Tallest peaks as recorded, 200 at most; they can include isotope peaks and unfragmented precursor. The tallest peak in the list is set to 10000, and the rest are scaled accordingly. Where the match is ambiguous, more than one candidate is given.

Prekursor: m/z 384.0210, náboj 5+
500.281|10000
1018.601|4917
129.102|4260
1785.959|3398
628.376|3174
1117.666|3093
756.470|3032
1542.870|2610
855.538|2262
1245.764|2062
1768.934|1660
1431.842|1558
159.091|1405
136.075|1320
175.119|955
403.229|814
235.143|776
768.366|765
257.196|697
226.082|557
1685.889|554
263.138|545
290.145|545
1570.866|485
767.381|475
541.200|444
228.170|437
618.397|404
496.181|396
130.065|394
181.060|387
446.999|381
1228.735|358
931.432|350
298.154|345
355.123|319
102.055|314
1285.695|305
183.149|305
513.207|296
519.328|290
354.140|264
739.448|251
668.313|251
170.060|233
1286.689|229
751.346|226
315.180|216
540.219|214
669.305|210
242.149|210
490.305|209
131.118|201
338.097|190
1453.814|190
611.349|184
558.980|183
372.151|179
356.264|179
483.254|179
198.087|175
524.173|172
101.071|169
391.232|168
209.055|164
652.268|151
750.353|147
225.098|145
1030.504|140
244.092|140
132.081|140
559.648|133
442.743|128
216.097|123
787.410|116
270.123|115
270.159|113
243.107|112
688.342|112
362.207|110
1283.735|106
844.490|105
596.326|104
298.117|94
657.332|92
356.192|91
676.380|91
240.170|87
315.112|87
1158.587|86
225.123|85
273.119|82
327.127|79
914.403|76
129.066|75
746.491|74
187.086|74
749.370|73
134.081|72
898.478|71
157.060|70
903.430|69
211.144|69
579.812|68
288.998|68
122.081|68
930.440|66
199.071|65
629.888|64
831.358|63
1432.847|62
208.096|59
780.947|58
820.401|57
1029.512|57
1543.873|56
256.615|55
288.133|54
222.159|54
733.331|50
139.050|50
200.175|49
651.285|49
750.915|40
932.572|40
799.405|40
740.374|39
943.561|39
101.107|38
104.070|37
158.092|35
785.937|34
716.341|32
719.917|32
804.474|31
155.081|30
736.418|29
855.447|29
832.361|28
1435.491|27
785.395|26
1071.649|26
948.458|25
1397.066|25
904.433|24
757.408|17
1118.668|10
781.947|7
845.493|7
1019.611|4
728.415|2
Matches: {"IQNEWKVYVKKPLDR": 0.99}
PTMs: none
Elemental formula: C89H142N24O23
Share of listed intensity explained: 72%
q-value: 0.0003
Protein: FAT atypical cadherin 1 (FAT1, A0A3Q1M5W5)
Location: 2972-2986
Measured neutral mass: 1915.069 Da
Peak annotations: 101.071 imm(Q), 101.107 imm(K), 102.055 imm(E), 136.075 imm(Y), 158.092 y1-NH3, 159.091 imm(W), 175.119 y1, 183.149 int PL-CO, 200.175 int KV-CO, 211.144 int PL, 216.097 int NE-CO, 225.123 b2-NH3, 226.082 int NE-H2O, 228.170 int KV, 235.143 int VY-CO, 242.149 b2, 243.107 int QN, 244.092 int NE, 257.196 int KK, 263.138 int VY, 273.119 y2-NH3, 290.145 y2, 315.180 int WK, 354.140 int QNE-H2O, 356.192 b3, 356.264 int VKK, 362.207 int VYV, 372.151 int QNE, 391.232 int KVY, 403.229 y3, 483.254 y4-NH3, 500.281 y4, 519.328 int YVKK, 558.980 y13^3+, 611.349 y5-NH3, 628.376 y5, 739.448 y6-NH3, 756.470 y6, 780.947 y12^2+, 799.405 b6, 855.538 y7, 898.478 b7, 1018.601 y8, 1019.611 y8 isotope, 1117.666 y9, 1118.668 y9 isotope, 1228.735 y10-NH3, 1245.764 y10, 1431.842 y11, 1432.847 y11 isotope, 1542.870 y12-H2O, 1543.873 y12-H2O isotope, 1785.959 y14-NH3

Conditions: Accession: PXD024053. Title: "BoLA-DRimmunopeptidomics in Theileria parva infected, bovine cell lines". Taxonomy: Bos taurus. Protease digestion: not performed.